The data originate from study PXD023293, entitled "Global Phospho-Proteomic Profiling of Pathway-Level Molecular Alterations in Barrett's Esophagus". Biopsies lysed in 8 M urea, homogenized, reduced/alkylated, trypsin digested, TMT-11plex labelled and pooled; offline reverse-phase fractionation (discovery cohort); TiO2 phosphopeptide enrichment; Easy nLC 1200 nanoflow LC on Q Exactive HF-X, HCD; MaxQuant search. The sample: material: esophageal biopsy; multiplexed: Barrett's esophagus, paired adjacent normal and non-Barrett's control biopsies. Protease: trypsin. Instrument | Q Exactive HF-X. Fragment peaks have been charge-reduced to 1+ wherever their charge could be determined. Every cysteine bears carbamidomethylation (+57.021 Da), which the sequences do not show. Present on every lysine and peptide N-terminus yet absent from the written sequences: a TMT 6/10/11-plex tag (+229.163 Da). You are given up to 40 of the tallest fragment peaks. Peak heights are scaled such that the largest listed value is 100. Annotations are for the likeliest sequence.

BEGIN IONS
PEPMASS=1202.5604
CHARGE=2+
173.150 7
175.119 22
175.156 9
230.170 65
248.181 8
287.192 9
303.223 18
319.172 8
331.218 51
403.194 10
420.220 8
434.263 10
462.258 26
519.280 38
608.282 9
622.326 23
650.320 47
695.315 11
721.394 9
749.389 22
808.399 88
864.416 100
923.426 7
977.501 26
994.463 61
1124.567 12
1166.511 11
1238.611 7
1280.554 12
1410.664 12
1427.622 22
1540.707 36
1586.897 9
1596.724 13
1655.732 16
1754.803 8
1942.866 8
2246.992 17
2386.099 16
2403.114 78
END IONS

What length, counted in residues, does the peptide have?
It contains 21 residues.

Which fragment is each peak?
175.119 is y1; 230.170 is intact tag; 303.223 is a1; 319.172 is y3; 331.218 is b1; 403.194 is y4-NH3; 420.220 is y4; 434.263 is a2; 462.258 is b2; 519.280 is b3; 608.282 is y6; 622.326 is a4; 650.320 is b4; 695.315 is y7; 721.394 is a5; 749.389 is b5; 808.399 is y8; 864.416 is b6; 923.426 is y9; 977.501 is b7; 994.463 is y10; 1124.567 is b8; 1166.511 is y12; 1238.611 is b9; 1280.554 is y13; 1410.664 is b11; 1427.622 is y14; 1540.707 is y15; 1596.724 is b13; 1655.732 is y16; 1754.803 is y17; 1942.866 is y19

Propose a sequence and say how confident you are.
TMGMVDIFNGDADLSGMTGSR
Match confidence: confident
Close rivals: n/a

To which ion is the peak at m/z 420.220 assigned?
Ion y4 is the peak at m/z 420.220: the last 4 residues (TGSR), charge 1+.

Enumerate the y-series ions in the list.
y1, y3, y4, y6, y7, y8, y9, y10, y12, y13, y14, y15, y16, y17 and y19.